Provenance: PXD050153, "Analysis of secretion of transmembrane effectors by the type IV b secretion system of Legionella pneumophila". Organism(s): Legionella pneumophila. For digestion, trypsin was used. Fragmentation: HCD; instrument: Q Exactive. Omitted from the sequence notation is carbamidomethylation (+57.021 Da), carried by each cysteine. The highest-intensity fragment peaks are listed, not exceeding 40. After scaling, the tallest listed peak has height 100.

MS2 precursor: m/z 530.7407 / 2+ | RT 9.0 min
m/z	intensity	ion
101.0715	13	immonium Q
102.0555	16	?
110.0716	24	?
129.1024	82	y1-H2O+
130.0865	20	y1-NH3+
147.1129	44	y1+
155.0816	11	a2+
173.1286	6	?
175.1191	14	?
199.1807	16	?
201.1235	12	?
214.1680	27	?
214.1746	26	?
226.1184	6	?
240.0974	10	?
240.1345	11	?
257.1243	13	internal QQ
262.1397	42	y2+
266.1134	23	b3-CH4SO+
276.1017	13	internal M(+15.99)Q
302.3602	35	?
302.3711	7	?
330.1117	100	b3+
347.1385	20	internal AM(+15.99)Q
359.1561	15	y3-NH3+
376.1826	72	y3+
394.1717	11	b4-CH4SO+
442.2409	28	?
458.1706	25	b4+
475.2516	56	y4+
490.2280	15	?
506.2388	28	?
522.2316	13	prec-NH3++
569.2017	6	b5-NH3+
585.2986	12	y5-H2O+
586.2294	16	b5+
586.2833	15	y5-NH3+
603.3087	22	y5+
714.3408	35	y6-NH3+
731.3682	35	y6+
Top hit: (-17.03)-QAM(+15.99)QQVNDK, 99%
Modifications: cyclisation to pyroglutamate on the N-terminus and oxidation on M3
Chemical formula: C42H69N13O17S
Theoretical neutral mass: 1059.4655 Da
Precursor mass error: +1.3 ppm
Explained intensity: 72%
Backbone bonds with an ion: 6 of 8
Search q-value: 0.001
Species: Legionella pneumophila
Measured neutral mass: 1059.467 Da